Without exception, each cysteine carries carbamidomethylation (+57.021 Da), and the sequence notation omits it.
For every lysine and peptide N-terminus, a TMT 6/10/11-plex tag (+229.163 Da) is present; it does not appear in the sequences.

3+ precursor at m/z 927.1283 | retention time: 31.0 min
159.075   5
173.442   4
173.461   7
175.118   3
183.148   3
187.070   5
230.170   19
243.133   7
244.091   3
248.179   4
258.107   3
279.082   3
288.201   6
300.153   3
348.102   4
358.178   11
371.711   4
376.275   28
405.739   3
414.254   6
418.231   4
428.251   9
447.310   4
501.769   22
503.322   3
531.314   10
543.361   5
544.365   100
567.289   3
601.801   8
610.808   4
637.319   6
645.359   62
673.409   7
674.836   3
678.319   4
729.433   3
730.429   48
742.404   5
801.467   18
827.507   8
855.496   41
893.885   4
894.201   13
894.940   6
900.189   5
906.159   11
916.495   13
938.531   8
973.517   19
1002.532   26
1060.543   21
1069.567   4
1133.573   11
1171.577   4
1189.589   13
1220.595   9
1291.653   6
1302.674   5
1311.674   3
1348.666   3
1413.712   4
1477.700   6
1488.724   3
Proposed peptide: MGINPIM(ox)MSAGELESGN(deam)AGEPAK
Confidence: 99%
Competing matches: none in contention
Modified residues: oxidation on M7 and deamidation on N17; Intensity explained: 77%; Bonds covered: 21 of 22; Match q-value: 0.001; Order taken from the database: M1-G2
Ion assignments: 544.365 y3 | 645.359 b4 | 730.429 y5 | 855.496 b6 | 376.275 y1 | 1002.532 b7 | 1060.543 y9 | 973.517 y8 | 230.170 cleaved tag | 801.467 y6 | 1189.589 y10 | 916.495 y7 | 1133.573 b8 | 358.178 internal PIM(ox) | 531.314 b3 | 1220.595 b9 | 938.531 b7-CH4SO | 673.409 y4 | 243.133 internal EL | 1291.653 b10 | 1477.700 b12 | 1302.674 y11 | 159.075 internal SA | 187.070 internal GE | 742.404 b5 | 447.310 y2 | 1413.712 y12-H2O | 1171.577 y10-H2O | 418.231 b2 | 1069.567 b8-CH4SO | 503.322 a3 | 1348.666 b11 | 300.153 internal GEL | 1488.724 y13 | 258.107 internal AGE | 279.082 internal M(ox)M | 244.091 internal GN(deam)A

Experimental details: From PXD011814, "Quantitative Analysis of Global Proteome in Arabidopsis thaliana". The material is from Arabidopsis thaliana. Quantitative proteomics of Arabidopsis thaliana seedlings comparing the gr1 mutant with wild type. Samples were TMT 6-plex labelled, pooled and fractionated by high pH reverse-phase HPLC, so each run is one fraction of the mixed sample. The sample: material: seedling. The protease here was trypsin. Data were collected with HCD fragmentation on Q Exactive.